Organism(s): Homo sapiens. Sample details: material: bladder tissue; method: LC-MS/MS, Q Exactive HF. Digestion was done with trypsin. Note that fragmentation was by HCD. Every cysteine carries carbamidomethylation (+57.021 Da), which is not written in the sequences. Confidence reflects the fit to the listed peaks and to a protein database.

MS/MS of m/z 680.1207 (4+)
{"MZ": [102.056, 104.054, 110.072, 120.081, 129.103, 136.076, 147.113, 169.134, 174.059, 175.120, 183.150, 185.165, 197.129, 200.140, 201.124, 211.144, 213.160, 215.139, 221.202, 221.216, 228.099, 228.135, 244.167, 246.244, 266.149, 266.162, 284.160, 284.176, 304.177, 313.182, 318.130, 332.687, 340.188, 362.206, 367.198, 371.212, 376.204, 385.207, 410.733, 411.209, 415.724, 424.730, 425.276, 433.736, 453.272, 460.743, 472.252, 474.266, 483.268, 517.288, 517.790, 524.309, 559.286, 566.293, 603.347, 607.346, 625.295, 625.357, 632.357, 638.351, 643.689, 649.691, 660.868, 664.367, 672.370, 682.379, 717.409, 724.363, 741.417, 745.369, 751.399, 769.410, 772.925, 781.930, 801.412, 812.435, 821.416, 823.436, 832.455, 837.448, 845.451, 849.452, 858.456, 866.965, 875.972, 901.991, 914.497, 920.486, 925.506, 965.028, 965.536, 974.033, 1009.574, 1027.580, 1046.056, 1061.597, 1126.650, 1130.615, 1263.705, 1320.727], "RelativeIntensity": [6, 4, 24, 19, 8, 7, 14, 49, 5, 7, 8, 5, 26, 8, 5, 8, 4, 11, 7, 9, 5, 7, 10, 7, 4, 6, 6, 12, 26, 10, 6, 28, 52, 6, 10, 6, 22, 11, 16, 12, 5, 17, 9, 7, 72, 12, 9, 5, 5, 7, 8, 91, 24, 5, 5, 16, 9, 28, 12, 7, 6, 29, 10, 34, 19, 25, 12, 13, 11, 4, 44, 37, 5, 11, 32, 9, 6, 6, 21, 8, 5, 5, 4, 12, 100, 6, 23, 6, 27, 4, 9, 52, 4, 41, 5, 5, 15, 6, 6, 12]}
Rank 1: [Acetyl]-IGEIATGSPVSTELGHVLIEISSTHK
Assignment confidence: 0.90
Formula: C119H197N31O41 | Calculated mass: 2716.4283 Da | Explained intensity: 39% | From protein: BAR/IMD domain-containing adapter protein 2-like 1 (BAIAP2L1, Q9UHR4) | Organism: Homo sapiens | Measured neutral mass: 2716.454 Da
Assigned peaks: 875.972 y16(2+); 974.033 y18(2+); 1027.580 y9; 801.412 y7; 649.691 y18(3+); 925.506 y17(2+); 559.286 y5; 110.072 immonium H; 914.497 y8; 832.455 y15(2+); 672.370 y6; 1126.650 y10; 147.113 y1; 717.409 y13(2+); 1320.727 y12; 632.357 y11(2+); 866.965 y16-H2O(2+); 284.176 y2; 781.930 y14(2+); 385.207 PVST internal; 660.868 y12(2+); 472.252 y4; 965.536 y18-H2O(2+) isotope; 129.103 y1-H2O; 102.056 immonium E; 284.160 SPV internal; 266.162 y2-H2O; 1263.705 y11; 318.130 STE internal; 1046.056 y20(2+); 772.925 y14-H2O(2+); 1009.574 y9-H2O; 965.028 y18-H2O(2+); 266.149 SPV-H2O internal